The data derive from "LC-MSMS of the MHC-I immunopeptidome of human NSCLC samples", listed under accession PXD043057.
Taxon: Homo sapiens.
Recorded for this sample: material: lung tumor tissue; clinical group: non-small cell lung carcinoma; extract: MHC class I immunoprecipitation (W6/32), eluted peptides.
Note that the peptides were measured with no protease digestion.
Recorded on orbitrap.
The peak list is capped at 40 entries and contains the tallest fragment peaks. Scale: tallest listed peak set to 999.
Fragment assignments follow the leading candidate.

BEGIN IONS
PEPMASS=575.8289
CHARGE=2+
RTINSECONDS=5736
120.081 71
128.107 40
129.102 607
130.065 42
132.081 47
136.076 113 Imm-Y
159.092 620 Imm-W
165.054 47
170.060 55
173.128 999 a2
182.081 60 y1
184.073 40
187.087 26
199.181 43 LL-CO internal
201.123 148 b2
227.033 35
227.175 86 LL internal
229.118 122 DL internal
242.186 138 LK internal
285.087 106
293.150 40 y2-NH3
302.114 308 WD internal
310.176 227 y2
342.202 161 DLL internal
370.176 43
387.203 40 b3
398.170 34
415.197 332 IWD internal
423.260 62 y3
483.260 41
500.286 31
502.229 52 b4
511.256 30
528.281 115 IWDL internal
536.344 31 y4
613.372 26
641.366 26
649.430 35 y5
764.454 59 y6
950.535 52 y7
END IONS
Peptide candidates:
1) SIWDLLLKY (favoured)
2) SLWDILLKY (outside chance)
The I/L forms fit the peaks equally well.
Measured neutral mass: 1149.643 Da